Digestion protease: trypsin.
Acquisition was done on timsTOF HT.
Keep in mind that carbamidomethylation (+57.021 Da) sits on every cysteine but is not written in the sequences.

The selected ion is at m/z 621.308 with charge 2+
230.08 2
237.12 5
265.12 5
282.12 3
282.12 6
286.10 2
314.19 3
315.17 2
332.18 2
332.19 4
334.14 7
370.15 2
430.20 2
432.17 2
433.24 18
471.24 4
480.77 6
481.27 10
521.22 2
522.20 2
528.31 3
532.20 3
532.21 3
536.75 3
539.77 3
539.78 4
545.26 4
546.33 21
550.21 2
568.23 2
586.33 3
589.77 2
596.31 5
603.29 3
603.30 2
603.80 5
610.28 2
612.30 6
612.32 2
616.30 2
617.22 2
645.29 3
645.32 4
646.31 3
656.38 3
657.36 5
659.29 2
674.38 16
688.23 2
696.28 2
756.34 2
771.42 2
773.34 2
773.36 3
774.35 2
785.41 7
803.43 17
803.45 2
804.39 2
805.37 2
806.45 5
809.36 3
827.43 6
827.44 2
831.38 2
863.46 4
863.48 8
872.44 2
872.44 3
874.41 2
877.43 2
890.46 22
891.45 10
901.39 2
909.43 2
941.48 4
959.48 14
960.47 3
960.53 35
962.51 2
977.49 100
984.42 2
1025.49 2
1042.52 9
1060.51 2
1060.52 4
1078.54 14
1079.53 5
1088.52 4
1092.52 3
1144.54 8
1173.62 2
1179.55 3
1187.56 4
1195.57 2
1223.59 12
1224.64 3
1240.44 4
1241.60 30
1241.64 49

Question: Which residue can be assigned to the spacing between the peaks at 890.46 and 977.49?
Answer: A gap of 87.03 fits serine (S), residue mass 87.03.

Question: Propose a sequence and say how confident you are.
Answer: YTSSEQLTQGK, confident

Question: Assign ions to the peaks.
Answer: y(9) (977.49); precursor (1241.60); y(8) (890.46); y(5) (546.33); y(4) (433.24); y(7) (803.43); y(6) (674.38); y(10) (1078.54); y(9)-18 (959.48); b(3)-18 (334.14); precursor-18^2 (612.30); a(2) (237.12); b(2) (265.12); y(6)-17 (657.36); y(10)-18 (1060.52); y(3) (332.19); y(9)-17 (960.47); y(3)-18 (314.19); y(8)-18 (872.44); y(6)-18 (656.38); y(5)-18 (528.31); y(10)^2 (539.77); b(6) (696.28); b(5)-18 (550.21); y(3)-17 (315.17); b(5) (568.23); int SSEQ (432.17)

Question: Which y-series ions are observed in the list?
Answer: y3, y4, y5, y6, y7, y8, y9 and y10.